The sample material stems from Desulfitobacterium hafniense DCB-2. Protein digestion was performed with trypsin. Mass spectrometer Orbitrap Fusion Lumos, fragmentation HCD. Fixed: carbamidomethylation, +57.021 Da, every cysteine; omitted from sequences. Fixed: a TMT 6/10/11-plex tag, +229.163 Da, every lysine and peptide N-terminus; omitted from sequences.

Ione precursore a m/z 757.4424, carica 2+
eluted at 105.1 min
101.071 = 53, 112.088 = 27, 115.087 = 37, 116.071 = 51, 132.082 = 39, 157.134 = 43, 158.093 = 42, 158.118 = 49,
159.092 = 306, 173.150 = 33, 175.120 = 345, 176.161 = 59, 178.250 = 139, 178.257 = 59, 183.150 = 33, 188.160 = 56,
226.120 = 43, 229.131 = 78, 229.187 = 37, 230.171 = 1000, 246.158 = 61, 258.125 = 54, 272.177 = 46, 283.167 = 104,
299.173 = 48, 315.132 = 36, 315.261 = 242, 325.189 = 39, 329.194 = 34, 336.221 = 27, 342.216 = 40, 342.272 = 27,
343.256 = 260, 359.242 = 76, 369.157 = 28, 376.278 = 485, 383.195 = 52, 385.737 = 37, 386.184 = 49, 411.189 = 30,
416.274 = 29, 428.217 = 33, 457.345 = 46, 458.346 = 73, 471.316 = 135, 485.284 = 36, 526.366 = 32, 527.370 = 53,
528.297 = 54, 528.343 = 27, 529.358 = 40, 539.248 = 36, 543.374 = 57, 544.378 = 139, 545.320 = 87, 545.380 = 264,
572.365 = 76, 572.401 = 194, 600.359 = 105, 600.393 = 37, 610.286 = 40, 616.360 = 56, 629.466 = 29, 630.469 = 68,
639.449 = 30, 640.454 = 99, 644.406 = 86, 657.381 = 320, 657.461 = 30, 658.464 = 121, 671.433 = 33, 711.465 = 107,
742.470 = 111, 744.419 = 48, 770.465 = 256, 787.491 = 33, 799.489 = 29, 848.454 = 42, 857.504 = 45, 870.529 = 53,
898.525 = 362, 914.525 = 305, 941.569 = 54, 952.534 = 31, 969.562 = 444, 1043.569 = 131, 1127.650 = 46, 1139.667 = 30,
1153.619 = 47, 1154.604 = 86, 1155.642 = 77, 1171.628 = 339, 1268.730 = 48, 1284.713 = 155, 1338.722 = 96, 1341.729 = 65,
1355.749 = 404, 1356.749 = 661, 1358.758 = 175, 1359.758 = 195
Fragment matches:
Imm-Q: 101.071
Imm-R-17: 112.088
y1-17: 158.093
Imm-W: 159.092
y1: 175.120
y2-17: 229.131
whole tag: 230.171
y2: 246.158
internal AW: 258.125
internal GIQ: 299.173
internal QEG: 315.132
a1: 315.261
y3-17: 342.216
b1: 343.256
y3: 359.242
internal QAW: 386.184
internal QEGI: 428.217
b2: 471.316
y4-17: 528.297
y4: 545.320
a3: 572.365
b3: 600.359
y5: 616.360
b4: 657.381
a5: 742.470
y6: 744.419
b5: 770.465
y7: 857.504
a6: 870.529
b6: 898.525
y8: 914.525
a7: 941.569
b7-17: 952.534
b7: 969.562
y9: 1043.569
a8: 1127.650
y10-18: 1153.619
y10-17: 1154.604
b8: 1155.642
y10: 1171.628
b9: 1268.730
Assignment: LQEGIQAWLAR
Estimated confidence: 0.99
Lower-ranked matches: none found
Calculated mass: 1512.8616 Da; Precursor mass error: +5.7 ppm; Backbone bonds with an ion: 10 of 10; Precursor neutral mass: 1512.870 Da; Stretches of unproven order: none